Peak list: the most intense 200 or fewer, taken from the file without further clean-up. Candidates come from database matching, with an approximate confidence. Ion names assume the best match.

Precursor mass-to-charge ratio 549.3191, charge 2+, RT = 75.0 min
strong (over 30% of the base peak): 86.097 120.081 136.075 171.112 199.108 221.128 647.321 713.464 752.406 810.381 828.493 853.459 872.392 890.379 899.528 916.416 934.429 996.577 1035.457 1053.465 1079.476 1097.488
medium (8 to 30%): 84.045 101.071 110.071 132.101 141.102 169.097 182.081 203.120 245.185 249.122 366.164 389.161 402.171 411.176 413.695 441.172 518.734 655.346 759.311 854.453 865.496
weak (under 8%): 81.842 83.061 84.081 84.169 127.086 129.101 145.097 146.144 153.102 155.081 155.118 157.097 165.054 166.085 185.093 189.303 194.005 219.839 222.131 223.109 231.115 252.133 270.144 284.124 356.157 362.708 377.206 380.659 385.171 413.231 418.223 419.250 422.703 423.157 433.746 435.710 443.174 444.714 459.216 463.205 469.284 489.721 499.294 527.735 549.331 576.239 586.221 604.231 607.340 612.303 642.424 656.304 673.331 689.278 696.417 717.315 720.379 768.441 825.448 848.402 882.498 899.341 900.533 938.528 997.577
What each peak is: 132.101: y1 +L; 245.185: y2 +I; 642.424: y5 +RIQ; 713.464: y6 +A; 828.493: y7 +D; 899.528: y8 +A; 996.577: y9 +P; 199.108: b2 +TP; 270.144: b3 +A; 385.171: b4 +D; 612.303: b6 +AR; 853.459: b8 +IQ; 882.498: y8-NH3; 252.133: b3-H2O; 418.223: b8-H2O++; 171.112: a2; 284.124: int PAD; 469.284: int ARIQ; 84.045: imm(Q-NH3); 86.097: imm(L/I); 101.071: imm(Q); 900.533: y8 M+1; 997.577: y9 M+1
Top candidate: TPADARIQIL - secure
Calculated monoisotopic mass: 1096.6241 Da
Mass error: -0.4 ppm
Intensity explained: 41%
Backbone bonds with an ion: 8 of 9
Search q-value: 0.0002
Source protein: NAD(P)H dehydrogenase [quinone] 1 (NQO1, P15559)
Position in protein: 196-205
Observed mass: 1096.624 Da
Order not shown by the fragments: I7-Q8

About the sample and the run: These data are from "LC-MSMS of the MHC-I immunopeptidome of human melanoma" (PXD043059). Taxonomy: Homo sapiens. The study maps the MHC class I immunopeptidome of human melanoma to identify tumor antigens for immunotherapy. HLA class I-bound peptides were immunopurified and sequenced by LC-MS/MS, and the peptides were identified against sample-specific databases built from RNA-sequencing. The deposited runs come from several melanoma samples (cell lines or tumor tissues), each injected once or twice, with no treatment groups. The sample: extract: MHC class I immunoprecipitated peptides. The peptides went into the measurement without being digested by a protease. The instrument in this experiment was orbitrap.